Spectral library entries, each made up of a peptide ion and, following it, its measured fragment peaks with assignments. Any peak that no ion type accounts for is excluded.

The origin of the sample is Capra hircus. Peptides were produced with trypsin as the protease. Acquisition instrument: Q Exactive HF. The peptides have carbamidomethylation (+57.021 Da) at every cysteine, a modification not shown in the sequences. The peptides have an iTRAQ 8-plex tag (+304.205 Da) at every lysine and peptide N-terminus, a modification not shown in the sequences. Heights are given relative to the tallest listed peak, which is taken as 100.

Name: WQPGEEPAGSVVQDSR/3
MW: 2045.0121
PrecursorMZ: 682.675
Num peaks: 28
101.07 11 imm(Q)
102.06 25 imm(E)
155.08 35 int PG
158.09 10 y(1)-NH3
169.10 14 int PA
175.12 37 y(1)
187.07 12 int GE
226.12 25 int QP
259.09 21 int EE
262.15 92 y(2)
284.12 45 int PGE
305.21 24 intact tag
316.11 17 int GEE
377.18 9 y(3)
413.17 28 int PGEE
463.29 11 a(1)
491.29 42 b(1)
505.24 15 y(4)
591.35 16 a(2)
604.30 39 y(5)
619.35 100 b(2)
703.37 20 y(6)
847.42 52 y(8)
902.47 16 b(5)
918.48 38 y(9)
1015.52 59 y(10)
1031.51 17 b(6)
1144.56 8 y(11)
Confidence in the match: 0.99

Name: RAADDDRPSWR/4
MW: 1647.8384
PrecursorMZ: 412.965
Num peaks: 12
112.09 53 imm(R-NH3)
159.09 37 imm(W)
175.12 39 y(1)
231.16 36 b(1)++
273.15 31 y(4)++
351.20 80 y(5)++
359.71 74 b(4)++
408.71 56 y(6)++
417.22 92 b(5)++
448.23 32 y(3)
545.29 100 y(4)
594.78 26 y(10)++
Confidence in the match: 0.99

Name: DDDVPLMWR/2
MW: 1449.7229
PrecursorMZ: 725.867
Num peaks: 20
158.09 12 y(1)-NH3
159.09 13 imm(W)
175.12 55 y(1)
183.15 24 int PL-CO
211.14 20 int PL
290.13 10 int MW-CO
318.13 9 int MW
344.17 11 y(2)-NH3
361.20 12 y(2)
420.23 20 b(1)
492.24 8 y(3)
535.26 25 b(2)
650.29 77 b(3)
685.35 20 y(5)-NH3
702.38 36 y(5)
749.36 35 b(4)
801.45 100 y(6)
916.47 26 y(7)
959.48 17 b(6)
1031.49 21 y(8)
Confidence in the match: 0.99

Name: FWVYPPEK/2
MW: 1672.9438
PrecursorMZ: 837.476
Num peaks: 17
136.08 14 imm(Y)
195.11 7 int PP
286.15 5 int WV
305.21 22 intact tag
324.16 11 int PPE
424.28 24 a(1)
451.32 27 y(1)
452.28 83 b(1)
580.36 7 y(2)
610.36 28 a(2)
638.36 59 b(2)
677.41 28 y(3)
709.43 13 a(3)
737.43 41 b(3)
774.46 100 y(4)
900.48 13 b(4)
937.53 9 y(5)
Confidence in the match: 0.99